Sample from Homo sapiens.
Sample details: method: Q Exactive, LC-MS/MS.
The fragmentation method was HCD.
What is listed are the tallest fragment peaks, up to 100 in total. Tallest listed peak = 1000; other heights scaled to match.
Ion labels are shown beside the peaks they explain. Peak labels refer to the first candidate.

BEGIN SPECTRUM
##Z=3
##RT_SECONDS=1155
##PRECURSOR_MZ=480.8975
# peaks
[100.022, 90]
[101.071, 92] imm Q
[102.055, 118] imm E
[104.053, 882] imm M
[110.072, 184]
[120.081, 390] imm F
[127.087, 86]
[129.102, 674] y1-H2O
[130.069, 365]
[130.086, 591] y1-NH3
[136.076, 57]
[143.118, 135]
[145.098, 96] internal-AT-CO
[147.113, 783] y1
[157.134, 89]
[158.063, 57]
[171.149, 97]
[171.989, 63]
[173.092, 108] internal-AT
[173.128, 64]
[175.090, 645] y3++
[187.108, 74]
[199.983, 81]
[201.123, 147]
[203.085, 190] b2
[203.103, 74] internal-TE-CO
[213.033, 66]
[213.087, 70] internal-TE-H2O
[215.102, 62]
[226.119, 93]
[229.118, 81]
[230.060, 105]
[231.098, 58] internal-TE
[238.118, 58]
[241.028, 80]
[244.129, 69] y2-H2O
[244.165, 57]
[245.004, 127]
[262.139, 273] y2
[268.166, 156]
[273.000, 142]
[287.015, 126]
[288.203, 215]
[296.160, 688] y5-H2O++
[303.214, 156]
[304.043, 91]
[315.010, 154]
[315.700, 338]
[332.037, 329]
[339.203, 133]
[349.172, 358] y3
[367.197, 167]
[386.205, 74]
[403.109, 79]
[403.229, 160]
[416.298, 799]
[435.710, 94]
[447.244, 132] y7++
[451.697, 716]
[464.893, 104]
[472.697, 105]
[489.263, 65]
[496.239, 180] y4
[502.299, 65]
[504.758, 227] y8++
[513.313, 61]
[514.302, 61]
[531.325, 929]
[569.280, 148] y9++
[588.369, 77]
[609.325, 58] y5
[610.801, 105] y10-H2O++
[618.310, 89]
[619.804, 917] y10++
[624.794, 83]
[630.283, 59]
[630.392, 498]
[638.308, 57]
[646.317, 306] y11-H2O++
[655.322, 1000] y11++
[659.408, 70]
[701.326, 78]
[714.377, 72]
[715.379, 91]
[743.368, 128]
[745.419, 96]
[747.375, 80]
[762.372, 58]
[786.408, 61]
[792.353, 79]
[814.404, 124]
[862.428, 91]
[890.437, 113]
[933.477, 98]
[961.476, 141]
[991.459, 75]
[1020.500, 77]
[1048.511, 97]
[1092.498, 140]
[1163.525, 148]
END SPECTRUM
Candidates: {"MATEDRQLFSDK": 0.99}
Modifications: none
Chemical formula: C60H97N17O22S
Precursor error: -0.6 ppm
Intensity explained: 47%
Bond coverage: 10 of 11
Species: Homo sapiens
Measured neutral mass: 1439.671 Da
Residues whose order the peaks leave open: R6-Q7